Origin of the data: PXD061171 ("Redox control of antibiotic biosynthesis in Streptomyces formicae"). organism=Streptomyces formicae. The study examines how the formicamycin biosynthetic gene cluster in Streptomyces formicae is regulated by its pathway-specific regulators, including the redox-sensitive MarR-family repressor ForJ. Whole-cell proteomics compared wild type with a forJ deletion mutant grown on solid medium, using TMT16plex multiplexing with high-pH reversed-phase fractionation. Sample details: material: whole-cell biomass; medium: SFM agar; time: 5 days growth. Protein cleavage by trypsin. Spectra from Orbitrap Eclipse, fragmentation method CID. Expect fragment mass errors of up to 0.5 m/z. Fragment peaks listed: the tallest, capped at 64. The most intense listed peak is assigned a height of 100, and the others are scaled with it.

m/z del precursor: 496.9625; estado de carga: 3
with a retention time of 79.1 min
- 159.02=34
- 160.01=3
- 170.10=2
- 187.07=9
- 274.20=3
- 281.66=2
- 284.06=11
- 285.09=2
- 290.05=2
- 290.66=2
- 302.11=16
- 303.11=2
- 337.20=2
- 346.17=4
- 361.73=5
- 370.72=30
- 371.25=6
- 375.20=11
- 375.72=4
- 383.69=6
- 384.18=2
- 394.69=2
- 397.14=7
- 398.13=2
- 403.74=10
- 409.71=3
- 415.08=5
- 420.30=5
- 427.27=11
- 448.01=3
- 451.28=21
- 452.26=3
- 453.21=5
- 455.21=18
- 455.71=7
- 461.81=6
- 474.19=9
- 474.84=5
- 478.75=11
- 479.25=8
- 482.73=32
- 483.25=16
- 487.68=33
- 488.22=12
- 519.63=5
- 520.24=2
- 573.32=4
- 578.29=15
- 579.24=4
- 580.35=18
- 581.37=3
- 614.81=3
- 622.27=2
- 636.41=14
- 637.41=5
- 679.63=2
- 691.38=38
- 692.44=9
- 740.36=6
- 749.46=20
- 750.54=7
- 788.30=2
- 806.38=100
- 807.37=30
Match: [TMTpro]-FLAIC[Carbamidomethyl]EK[TMTpro]
ID confidence: very strong, 99%
PTMs: a TMTpro tag on the N-terminus, carbamidomethylation on C5 and a TMTpro tag on K7
Chemical formula: C56[13C]14H115N11[15N]4O17S
Calculated monoisotopic mass: 1487.8667 Da
Precursor mass error: -0.7 ppm
Intensity explained: 24%
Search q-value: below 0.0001
Taxon: Streptomyces formicae
Measured neutral mass: 1487.866 Da
Order not shown by the fragments: F1-A3
Fragment matches:
- 159.02=34 = ?
- 160.01=3 = ?
- 170.10=2 = ?
- 187.07=9 = ?
- 274.20=3 = ?
- 281.66=2 = ?
- 284.06=11 = ?
- 285.09=2 = ?
- 290.05=2 = ?
- 290.66=2 = ?
- 302.11=16 = ?
- 303.11=2 = ?
- 337.20=2 = ?
- 346.17=4 = ?
- 361.73=5 = ?
- 370.72=30 = y_3++
- 371.25=6 = ?
- 375.20=11 = b_4++
- 375.72=4 = ?
- 383.69=6 = ?
- 384.18=2 = ?
- 394.69=2 = ?
- 397.14=7 = ?
- 398.13=2 = ?
- 403.74=10 = ?
- 409.71=3 = ?
- 415.08=5 = ?
- 420.30=5 = ?
- 427.27=11 = y_4++
- 448.01=3 = ?
- 451.28=21 = y_1
- 452.26=3 = ?
- 453.21=5 = ?
- 455.21=18 = b_5++
- 455.71=7 = ?
- 461.81=6 = ?
- 474.19=9 = ?
- 474.84=5 = ?
- 478.75=11 = ?
- 479.25=8 = ?
- 482.73=32 = ?
- 483.25=16 = ?
- 487.68=33 = ?
- 488.22=12 = ?
- 519.63=5 = ?
- 520.24=2 = ?
- 573.32=4 = ?
- 578.29=15 = ?
- 579.24=4 = ?
- 580.35=18 = y_2
- 581.37=3 = y_2 isotope
- 614.81=3 = ?
- 622.27=2 = ?
- 636.41=14 = b_3
- 637.41=5 = b_3 isotope
- 679.63=2 = ?
- 691.38=38 = ?
- 692.44=9 = ?
- 740.36=6 = y_3
- 749.46=20 = b_4
- 750.54=7 = b_4 isotope
- 788.30=2 = ?
- 806.38=100 = ?
- 807.37=30 = ?